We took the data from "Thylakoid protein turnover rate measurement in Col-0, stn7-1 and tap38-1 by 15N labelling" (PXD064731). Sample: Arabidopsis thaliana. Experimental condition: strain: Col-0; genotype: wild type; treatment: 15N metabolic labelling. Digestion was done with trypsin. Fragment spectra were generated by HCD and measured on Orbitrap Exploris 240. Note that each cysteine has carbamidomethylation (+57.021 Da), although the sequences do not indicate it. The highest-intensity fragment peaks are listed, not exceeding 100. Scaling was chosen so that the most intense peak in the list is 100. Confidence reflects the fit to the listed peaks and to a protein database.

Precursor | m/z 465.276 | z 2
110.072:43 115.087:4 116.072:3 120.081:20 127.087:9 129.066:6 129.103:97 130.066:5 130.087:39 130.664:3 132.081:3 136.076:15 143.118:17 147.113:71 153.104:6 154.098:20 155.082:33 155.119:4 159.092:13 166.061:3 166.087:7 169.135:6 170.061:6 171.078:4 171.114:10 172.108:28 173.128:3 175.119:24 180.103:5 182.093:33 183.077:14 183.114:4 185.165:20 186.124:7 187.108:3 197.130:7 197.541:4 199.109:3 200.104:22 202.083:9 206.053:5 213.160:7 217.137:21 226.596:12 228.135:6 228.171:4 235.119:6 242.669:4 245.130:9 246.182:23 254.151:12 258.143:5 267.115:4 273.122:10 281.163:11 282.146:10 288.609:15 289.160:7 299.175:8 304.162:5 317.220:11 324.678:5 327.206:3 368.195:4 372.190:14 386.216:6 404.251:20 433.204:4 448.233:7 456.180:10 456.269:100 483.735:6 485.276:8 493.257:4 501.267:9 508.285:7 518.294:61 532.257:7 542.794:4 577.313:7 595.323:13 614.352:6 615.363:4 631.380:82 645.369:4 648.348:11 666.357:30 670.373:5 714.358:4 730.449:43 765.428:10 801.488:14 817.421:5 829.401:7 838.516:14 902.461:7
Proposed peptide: QAVLNSAVK
Estimated probability: 99%
Alternatives: nothing close
Chemical formula: C40H72N12O13
Explained intensity: 63%
Measured neutral mass: 928.537 Da
Fragment matches: y1-H2O 129.103; y1-NH3 130.087; AV-CO internal 143.118; y1 147.113; AV internal 171.114; a2 172.108; b2-H2O 182.093; b2-NH3 183.077; VL-CO internal 185.165; b2 200.104; NS internal 202.083; VL internal 213.160; LN internal 228.135; y2-H2O 228.171; y2 246.182; NSA internal 273.122; b3-H2O 281.163; b3-NH3 282.146; b3 299.175; y3 317.220; VLN internal 327.206; NSAV internal 372.190; y4 404.251; parent-H2O++ 456.269; y5-NH3 501.267; b5-H2O 508.285; y5 518.294; b6-H2O 595.323; y6-NH3 614.352; y6 631.380; b7-H2O 666.357; y7 730.449; b8-H2O 765.428; y8 801.488